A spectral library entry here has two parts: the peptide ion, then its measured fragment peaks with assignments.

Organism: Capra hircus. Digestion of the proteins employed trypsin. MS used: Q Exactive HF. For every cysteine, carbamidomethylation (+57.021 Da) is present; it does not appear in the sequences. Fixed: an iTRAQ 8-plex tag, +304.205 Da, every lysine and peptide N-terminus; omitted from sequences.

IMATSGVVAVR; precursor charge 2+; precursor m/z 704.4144
101.071=0.214 102.055=0.152 104.053=0.083[Imm-M] 110.071=0.631 129.103=0.079
130.033=0.068 133.043=0.098 136.076=0.190 139.086=0.142 141.091=0.270
141.105=0.094 143.108=0.111 145.100=0.313 147.109=0.386 149.117=0.094
153.109=0.083 157.097=0.098 159.104=0.173 163.112=0.193 165.118=0.081
171.150=0.091 175.119=0.570[y1+] 191.107=0.079 201.182=0.537 203.184=0.412
205.191=0.182 219.194=0.291 221.195=0.235 223.202=0.100 227.416=0.099
230.060=0.082 304.225=0.151 305.210=0.242[whole tag] 323.218=0.088 335.188=0.080
390.296=0.104[a1+] 404.278=0.117 418.296=0.412[b1+] 422.256=0.088 444.256=0.242
451.314=0.215 472.767=0.181 508.300=0.173 522.302=0.222 549.340=0.125[b2+]
583.307=0.089 595.839=0.099 600.380=0.096[y6+] 659.865=0.136 676.406=0.093
687.411=0.095[y7+] 724.388=0.167 788.464=0.193[y8+] 841.471=0.074 859.493=0.277[y9+]
865.461=0.160[b6+] 871.488=0.074 964.532=0.101[b7+] 990.538=0.611[y10+] 1000.513=0.092
1103.625=1.000 1189.625=0.095 1261.734=0.106 1265.721=0.221
Estimated probability: 99%

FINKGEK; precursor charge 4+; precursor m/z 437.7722
102.055=0.093[Imm-E] 129.102=0.041 130.086=0.032 136.075=0.019 139.086=0.108
141.066=0.054 141.092=0.262 143.108=0.082 145.100=0.150 147.109=0.325
149.117=0.085 152.606=0.037 153.108=0.587 157.097=0.039 159.077=0.061
159.103=0.105 163.111=0.055 165.118=0.028 168.093=0.024 170.044=0.017
170.099=0.018 183.113=0.022 185.120=0.021 187.072=0.041 190.152=0.038
201.182=0.234 202.183=0.028 203.184=0.346 205.190=0.134 211.108=0.021
213.114=0.020 219.193=0.139 220.191=0.020 221.194=0.205 223.201=0.074
228.134=0.049 233.165=0.036 258.146=0.031 304.226=0.063 305.208=0.302[whole tag]
342.158=0.017 371.239=0.019 388.282=0.070 399.175=0.017 424.282=0.188[a1+]
451.317=0.323[y1+] 452.276=1.000[b1+] 461.296=0.033 502.327=0.059 518.318=0.026
530.314=0.024 535.343=0.038[y4++] 537.367=0.046[a2+] 547.349=0.035[b2-H2O+] 562.347=0.049[y2-H2O+]
565.360=0.145[b2+] 580.357=0.055[y2+] 592.357=0.034[y5++] 619.365=0.033[y3-H2O+] 637.377=0.156[y3+]
679.402=0.059[b3+] 696.427=0.051 765.474=0.026 879.519=0.024
Estimated probability: 99%

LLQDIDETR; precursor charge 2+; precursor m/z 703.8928
101.071=0.207[Imm-Q] 110.072=0.190 112.087=0.084[Imm-R-NH3] 136.076=0.115 139.086=0.140
141.093=0.228 141.104=0.133 145.101=0.295 147.086=0.630 147.109=0.471
149.117=0.115 158.093=0.182[y1-NH3+] 159.104=0.162 163.111=0.191 165.118=0.102
175.119=0.561[y1+] 180.128=0.115 189.091=0.326 191.106=0.158 201.183=0.600
203.184=0.439 205.191=0.237 219.191=0.343 221.195=0.220 223.202=0.116
227.434=0.136 249.130=0.208 251.138=0.318 259.141=0.172[y2-NH3+] 266.149=0.275
276.167=0.844[y2+] 304.224=0.190 305.208=0.314 357.178=0.195[internal LQD] 376.246=0.160
387.200=0.093[y3-H2O+] 390.297=0.130[a1+] 405.210=0.805[y3+] 418.294=0.917[b1+] 434.258=0.138
451.317=0.279 470.262=0.158[internal LQDI] 503.212=0.086[y4-NH3+] 520.236=0.136[y4+] 531.373=0.158[b2+]
567.312=0.088 633.320=0.718[y5+] 634.335=0.095 748.344=0.182[y6+] 774.465=0.303[b4+]
777.427=0.123 858.395=0.084[y7-H2O+] 876.408=0.277[y7+] 989.492=0.738[y8+] 1002.580=0.174[b6+]
1102.581=1.000 1141.643=0.092 1186.616=0.088 1242.663=0.149 1246.662=0.097
1258.663=0.111 1260.673=0.159 1264.675=0.124 1266.697=0.113
Estimated probability: 99%